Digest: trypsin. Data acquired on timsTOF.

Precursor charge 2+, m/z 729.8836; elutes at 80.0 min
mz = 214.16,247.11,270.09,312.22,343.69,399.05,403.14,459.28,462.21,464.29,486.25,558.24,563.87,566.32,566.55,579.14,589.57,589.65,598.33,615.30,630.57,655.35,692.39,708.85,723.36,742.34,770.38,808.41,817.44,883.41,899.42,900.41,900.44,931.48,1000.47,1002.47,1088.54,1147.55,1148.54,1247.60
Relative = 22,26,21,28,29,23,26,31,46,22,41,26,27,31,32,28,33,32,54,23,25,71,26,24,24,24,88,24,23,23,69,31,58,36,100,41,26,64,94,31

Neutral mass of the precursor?
1457.753 Da [(m/z − 1.00728) × 2].

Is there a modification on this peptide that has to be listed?
None to report.

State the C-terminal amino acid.
R (arginine).

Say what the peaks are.
m/z 598.33: y4
m/z 655.35: y5 +G
m/z 770.38: y6 +D
m/z 899.42: y7 +E
m/z 1000.47: y8 +T
m/z 1147.55: y9 +F
m/z 312.22: b3 +VLV
m/z 459.28: b4 +F
m/z 615.30: y10-NH3 2+
m/z 403.14: int(TEDG)

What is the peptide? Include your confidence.
VLVFTEDGYFLR [99%]

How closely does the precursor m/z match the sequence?
Since the calculated m/z is 729.8850, the error works out to -1.9 ppm.

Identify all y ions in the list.
y4, y5, y6, y7, y8 and y9.